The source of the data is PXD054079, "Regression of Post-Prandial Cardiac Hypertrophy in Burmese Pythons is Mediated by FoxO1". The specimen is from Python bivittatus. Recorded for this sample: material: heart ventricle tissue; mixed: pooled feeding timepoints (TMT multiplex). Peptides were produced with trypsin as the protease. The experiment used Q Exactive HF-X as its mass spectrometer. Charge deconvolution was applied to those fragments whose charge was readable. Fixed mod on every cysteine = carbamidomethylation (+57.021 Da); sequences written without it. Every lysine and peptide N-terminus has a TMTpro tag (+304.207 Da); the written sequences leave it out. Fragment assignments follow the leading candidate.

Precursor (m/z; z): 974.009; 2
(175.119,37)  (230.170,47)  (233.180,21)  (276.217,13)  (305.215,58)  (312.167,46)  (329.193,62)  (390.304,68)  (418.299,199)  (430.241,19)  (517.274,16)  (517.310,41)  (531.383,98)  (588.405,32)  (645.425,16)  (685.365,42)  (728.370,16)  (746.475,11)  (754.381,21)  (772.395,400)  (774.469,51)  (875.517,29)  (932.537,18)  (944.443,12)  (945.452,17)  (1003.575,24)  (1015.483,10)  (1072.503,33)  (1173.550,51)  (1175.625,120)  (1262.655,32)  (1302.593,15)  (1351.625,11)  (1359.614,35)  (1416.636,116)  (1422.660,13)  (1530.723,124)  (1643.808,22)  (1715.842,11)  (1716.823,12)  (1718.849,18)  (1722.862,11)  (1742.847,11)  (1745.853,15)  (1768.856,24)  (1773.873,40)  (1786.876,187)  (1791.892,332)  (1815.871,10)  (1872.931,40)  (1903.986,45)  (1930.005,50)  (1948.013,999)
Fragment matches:
m/z 175.12: y1
m/z 305.22: intact tag
m/z 312.17: y3-NH3
m/z 329.19: y3
m/z 390.30: a1
m/z 418.30: b1
m/z 430.24: y4
m/z 517.27: y5
m/z 531.38: b2
m/z 588.41: b3
m/z 645.43: b4
m/z 685.37: y7
m/z 746.48: a5
m/z 754.38: y8-H2O
m/z 772.40: y8
m/z 774.47: b5
m/z 875.52: b6
m/z 932.54: b7
m/z 944.44: y10
m/z 1003.58: b8
m/z 1015.48: y11
m/z 1072.50: y12
m/z 1173.55: y13
m/z 1175.63: b10
m/z 1262.66: b11
m/z 1302.59: y14
m/z 1359.61: y15
m/z 1416.64: y16
Matches:
1) LLGGETGAGDSPASTPGR [99%]
Monoisotopic mass: 1946.0030 Da
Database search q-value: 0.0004
Taxon: Python bivittatus
Precursor neutral mass: 1946.003 Da
Order taken from the database: G9-D10, P12-A13, P16-G17